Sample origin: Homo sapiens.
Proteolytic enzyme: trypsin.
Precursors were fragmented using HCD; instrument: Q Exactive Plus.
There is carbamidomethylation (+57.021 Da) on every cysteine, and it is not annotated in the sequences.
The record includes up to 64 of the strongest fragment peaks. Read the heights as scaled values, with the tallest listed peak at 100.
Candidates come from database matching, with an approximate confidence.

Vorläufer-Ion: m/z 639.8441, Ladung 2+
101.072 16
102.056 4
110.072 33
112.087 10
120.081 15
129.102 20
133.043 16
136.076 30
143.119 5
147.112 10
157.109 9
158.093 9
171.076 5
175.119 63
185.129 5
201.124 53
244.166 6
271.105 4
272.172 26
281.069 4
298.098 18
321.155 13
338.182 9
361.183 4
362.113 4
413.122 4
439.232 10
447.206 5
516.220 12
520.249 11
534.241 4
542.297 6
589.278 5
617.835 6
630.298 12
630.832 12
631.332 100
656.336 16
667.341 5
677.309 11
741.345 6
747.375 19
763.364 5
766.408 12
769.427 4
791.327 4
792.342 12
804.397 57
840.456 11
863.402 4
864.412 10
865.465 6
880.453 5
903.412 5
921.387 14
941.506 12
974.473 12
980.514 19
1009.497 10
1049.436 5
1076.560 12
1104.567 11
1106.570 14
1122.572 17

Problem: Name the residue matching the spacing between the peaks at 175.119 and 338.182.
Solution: It works out to 163.063, which fits tyrosine (Y) (residue mass 163.063).

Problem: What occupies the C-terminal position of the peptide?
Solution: Arginine (R).

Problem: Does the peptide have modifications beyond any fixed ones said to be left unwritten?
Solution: No, nothing to report.

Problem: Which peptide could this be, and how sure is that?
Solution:
- ARLEGEIATYR, probability 0.85
- RALEGEIATYR, probability 0.10
The order of two neighbouring residues is in doubt.

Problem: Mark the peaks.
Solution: 175.119 (y1); 338.182 (y2); 439.232 (y3); 656.336 (b6); 769.427 (b7); 840.456 (b8); 941.506 (b9); 1104.567 (b10); 157.109 (y1-H2O); 158.093 (y1-NH3); 321.155 (y2-NH3); 630.832 (precursor-H2O 2+); 631.332 (precursor-NH3 2+); 102.056 (immonium E); 112.087 (immonium R-NH3); 136.076 (immonium Y)

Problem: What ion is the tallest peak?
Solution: The peak at m/z 631.332 is the ion precursor-NH3 2+, which here means the whole peptide after loss of ammonia.